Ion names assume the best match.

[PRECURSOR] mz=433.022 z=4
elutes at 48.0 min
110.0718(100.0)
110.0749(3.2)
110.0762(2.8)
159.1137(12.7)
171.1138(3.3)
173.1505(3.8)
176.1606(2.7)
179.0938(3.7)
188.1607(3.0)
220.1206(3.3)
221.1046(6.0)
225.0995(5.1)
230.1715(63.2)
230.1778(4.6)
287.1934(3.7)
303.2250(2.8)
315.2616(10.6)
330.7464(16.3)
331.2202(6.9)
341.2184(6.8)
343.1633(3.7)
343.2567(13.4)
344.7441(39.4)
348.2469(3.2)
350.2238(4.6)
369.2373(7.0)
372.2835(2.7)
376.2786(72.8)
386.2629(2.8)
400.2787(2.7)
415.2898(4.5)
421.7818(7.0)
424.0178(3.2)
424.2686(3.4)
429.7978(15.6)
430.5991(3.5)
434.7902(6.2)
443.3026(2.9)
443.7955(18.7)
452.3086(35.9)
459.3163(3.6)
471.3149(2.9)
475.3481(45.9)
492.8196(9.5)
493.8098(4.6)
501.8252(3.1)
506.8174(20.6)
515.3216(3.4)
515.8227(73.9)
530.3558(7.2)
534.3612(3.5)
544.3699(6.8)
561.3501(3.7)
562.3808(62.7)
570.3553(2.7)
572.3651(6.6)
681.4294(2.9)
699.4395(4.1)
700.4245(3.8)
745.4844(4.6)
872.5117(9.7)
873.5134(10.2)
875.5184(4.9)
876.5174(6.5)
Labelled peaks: 376.28 y1 +K(tmt), 475.35 y2 +V, 562.38 y3 +S, 699.44 y4 +H, 350.22 y4++, 331.22 b1 +(tmt)-T, 344.74 b2++ +K(tmt), 515.82 b5++ +P(ox)TQ, 544.37 y3-H2O, 681.43 y4-H2O, 341.22 y4-H2O++, 506.82 b5-H2O++, 303.23 a1, 225.10 internal-HS, 343.16 internal-P(ox)TQ, 471.31 internal-K(tmt)P(ox), 572.37 internal-K(tmt)P(ox)T, 700.42 internal-K(tmt)P(ox)TQ, 110.07 Imm-H, 230.17 cleaved tag
Candidates:
1. (tmt)-TK(tmt)P(ox)TQHSVK(tmt) [0.65]

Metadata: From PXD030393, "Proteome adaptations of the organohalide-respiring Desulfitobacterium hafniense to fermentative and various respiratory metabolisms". The sample was prepared from Desulfitobacterium hafniense DCB-2. Sample conditions: strain: DCB-2; material: cells; extract: OFF-Gel peptide fraction; fraction: 12. The enzyme used for digestion was trypsin. Measured on Orbitrap Fusion Lumos (HCD).